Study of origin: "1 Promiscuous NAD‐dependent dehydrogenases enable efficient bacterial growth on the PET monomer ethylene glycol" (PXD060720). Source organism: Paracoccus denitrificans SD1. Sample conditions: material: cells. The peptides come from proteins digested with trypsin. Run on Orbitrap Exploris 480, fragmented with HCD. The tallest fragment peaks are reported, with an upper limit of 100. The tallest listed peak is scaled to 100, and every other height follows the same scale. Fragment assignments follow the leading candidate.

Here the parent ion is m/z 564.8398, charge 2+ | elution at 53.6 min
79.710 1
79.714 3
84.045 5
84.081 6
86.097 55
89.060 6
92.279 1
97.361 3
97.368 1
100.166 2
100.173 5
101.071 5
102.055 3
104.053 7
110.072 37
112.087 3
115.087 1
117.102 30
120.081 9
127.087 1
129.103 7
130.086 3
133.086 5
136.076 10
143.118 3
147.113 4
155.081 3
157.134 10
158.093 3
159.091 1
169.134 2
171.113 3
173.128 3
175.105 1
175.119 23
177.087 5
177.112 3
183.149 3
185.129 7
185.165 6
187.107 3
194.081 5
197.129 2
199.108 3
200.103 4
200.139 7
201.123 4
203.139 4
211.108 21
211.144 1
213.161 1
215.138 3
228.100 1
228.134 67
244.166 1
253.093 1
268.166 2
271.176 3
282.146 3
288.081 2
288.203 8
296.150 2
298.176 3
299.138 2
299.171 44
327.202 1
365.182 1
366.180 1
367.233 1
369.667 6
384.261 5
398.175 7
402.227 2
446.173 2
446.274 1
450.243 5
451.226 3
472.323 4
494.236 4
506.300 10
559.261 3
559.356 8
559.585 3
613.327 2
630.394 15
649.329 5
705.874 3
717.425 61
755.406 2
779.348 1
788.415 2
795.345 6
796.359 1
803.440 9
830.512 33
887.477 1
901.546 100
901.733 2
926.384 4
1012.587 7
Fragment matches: y1+ 175.119, y2+ 288.203, y4+ 472.323, y5+ 559.356, y6+ 630.394, y7+ 717.425, y8+ 830.512, y9+ 901.546, b2+ 228.134, b3+ 299.171, y1-NH3+ 158.093, y3-NH3+ 384.261, y10-NH3+ 1012.587, y10-H2O++ 506.300, b2-NH3+ 211.108, b3-NH3+ 282.146, a2+ 200.139, a3+ 271.176, internal-AI-CO 157.134, internal-IS-CO 173.128, internal-AI 185.129, internal-QA 200.103, internal-IS 201.123, immonium Q-NH3 84.045, immonium L/I 86.097, immonium Q 101.071, immonium R-NH3 112.087
Putative IDs:
#1 VQAISASALIR | high, 99%
PTMs: none | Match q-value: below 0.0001 | Organism: Paracoccus denitrificans | Order not fixed by the main ion series: V1-Q2, A8-L9